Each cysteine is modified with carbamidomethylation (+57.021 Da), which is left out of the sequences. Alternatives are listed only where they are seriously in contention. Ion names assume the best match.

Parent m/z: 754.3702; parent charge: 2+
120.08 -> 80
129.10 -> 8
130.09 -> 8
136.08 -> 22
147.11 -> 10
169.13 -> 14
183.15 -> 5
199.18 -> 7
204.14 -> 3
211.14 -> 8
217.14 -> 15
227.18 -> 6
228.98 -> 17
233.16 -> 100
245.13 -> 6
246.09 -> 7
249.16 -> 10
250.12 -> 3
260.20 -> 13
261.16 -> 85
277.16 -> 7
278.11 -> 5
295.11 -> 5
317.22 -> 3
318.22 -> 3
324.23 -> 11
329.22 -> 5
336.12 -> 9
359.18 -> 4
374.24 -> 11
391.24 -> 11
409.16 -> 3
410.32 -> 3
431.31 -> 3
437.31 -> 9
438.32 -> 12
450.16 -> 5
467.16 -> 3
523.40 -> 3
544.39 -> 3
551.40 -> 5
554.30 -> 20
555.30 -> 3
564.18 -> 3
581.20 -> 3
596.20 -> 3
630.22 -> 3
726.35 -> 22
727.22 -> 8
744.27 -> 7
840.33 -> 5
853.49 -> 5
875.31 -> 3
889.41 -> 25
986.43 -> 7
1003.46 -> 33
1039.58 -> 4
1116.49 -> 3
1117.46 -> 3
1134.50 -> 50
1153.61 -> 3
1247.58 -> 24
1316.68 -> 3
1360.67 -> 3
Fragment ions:
147.11,y1
260.20,y2
391.24,y3
554.30,y4
726.35,y6
889.41,y7
1003.46,y8
1134.50,y9
1247.58,y10
1360.67,y11
261.16,b2
374.24,b3
129.10,y1-H2O
130.09,y1-NH3
986.43,y8-NH3
1116.49,y9-H2O
1117.46,y9-NH3
233.16,a2
199.18,int. LI-CO
217.14,int. IM-CO
227.18,int. LI
245.13,int. IM
246.09,int. MN
250.12,int. NY-CO
278.11,int. NY
295.11,int. YM
336.12,int. YGD
409.16,int. MNY
450.16,int. NYGD
467.16,int. GDYM
120.08,F immonium
136.08,Y immonium
Likeliest peptide: FLIMNYGDYMLK (prob. 99%)
Modified residues: none; Calculated mass: 1506.7251 Da; Precursor error: +0.5 ppm; Explained intensity: 78%; Bonds covered: 10 of 11; Residues the ladder does not order: G7-D8

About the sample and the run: The sample: organism: Metallosphaera javensis; material: whole cells; treatment: none (host monoculture). Protein cleavage by trypsin. Mass spectrometer: Orbitrap Exploris 480. Fragmentation method: HCD.